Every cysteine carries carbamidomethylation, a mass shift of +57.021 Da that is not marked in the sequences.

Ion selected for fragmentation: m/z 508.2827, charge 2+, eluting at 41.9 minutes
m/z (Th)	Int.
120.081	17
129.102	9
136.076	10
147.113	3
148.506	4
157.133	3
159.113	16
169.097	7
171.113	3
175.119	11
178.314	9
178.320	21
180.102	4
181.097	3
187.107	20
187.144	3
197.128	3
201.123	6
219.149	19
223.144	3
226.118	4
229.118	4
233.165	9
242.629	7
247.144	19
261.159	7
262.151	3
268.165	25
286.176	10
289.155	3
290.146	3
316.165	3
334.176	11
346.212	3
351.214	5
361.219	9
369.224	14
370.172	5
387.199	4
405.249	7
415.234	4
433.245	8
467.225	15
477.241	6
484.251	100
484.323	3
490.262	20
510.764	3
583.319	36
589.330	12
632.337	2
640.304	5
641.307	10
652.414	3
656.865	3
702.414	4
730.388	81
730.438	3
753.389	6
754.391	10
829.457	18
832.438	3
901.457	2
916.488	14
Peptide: VSVFVPPRD
Assignment confidence: 99%
Mods: none; Theoretical neutral mass: 1014.5498 Da; Precursor mass error: +1.0 ppm; Bond coverage: 7 of 8; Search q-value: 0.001; Order not fixed by the main ion series: R8-D9
Interpreted peaks:
- y2, 290.146
- y3, 387.199
- y4, 484.251
- y4^2, 242.629
- y5, 583.319
- y6, 730.388
- y7, 829.457
- y7^2, 415.234
- y8, 916.488
- b2, 187.107
- b3, 286.176
- b4, 433.245
- y3-NH3, 370.172
- y4-NH3, 467.225
- b2-H2O, 169.097
- b3-H2O, 268.165
- a2, 159.113
- a4, 405.249
- int VP, 197.128
- int VF-CO, 219.149
- int VF, 247.144
- int SVF-H2O, 316.165
- int SVF, 334.176
- int VFV, 346.212
- int PPR, 351.214
- immonium F, 120.081

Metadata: Origin (species): Homo sapiens. Sample conditions: method: Orbitrap Fusion Lumos, trypsin digest, EThcD. Digestion: trypsin. Fragmented by HCD.